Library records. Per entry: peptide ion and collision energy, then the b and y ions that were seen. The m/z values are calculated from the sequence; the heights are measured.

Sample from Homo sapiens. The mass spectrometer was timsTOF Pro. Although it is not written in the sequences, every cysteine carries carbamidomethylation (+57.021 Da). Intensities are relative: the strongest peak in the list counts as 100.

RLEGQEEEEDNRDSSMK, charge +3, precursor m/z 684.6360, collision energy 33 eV
476.711:100% <y8++>;
365.185:70% <y3+>;
419.198:61% <y7++>;
953.398:60% <b16++>;
605.754:57% <y10++>;
952.415:48% <y8+>;
584.315:46% <b5+>;
800.845:42% <b13++>;
399.235:41% <b3+>;
278.153:40% <y2+>;
452.217:39% <y4+>;
713.358:35% <b6+>;
1339.543:34% <y11+>;
567.244:32% <y5+>;
971.443:32% <b8+>;
1215.512:30% <b10+>;
827.336:29% <y14++>;
1210.500:28% <y10+>;
842.400:27% <b7+>;
887.877:8% <b15++>

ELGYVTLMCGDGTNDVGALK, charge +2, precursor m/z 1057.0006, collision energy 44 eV
463.219:100% <b4+>;
388.255:81% <y4+>;
487.324:75% <y5+>;
602.351:70% <y6+>;
1206.542:68% <y12+>;
1337.582:56% <y13+>;
1650.783:55% <y16+>;
663.335:49% <b6+>;
260.197:46% <y2+>;
562.287:46% <b5+>;
907.459:46% <b8+>;
1067.490:42% <b9+>;
331.234:40% <y3+>;
716.394:39% <y7+>;
776.419:36% <b7+>;
874.463:34% <y9+>;
1551.714:29% <y15+>;
1046.511:27% <y11+>;
989.490:26% <y10+>;
817.441:15% <y8+>

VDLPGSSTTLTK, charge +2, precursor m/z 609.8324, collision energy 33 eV
794.425:100% <y8+>;
891.478:54% <y9+>;
1004.562:50% <y10+>;
328.187:40% <b3+>;
737.404:37% <y7+>;
650.372:28% <y6+>;
462.292:20% <y4+>

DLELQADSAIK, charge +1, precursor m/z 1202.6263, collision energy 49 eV
599.304:100% <b5+>;
418.266:82% <y4+>;
471.245:82% <b4+>;
533.293:68% <y5+>;
1087.599:66% <y10+>;
732.389:61% <y7+>;
1056.521:58% <b10+>

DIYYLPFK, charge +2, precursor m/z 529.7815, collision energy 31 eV
830.445:100% <y6+>;
294.181:97% <y2+>;
391.234:82% <y3+>;
667.381:66% <y5+>;
504.318:57% <y4+>

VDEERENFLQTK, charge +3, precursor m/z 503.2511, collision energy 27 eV
647.325:100% <y10++>;
704.839:94% <y11++>;
879.457:78% <y7+>;
629.289:66% <b5+>;
872.374:66% <b7+>;
376.219:47% <y3+>;
510.225:44% <b8++>;
636.372:44% <y5+>;
750.414:43% <y6+>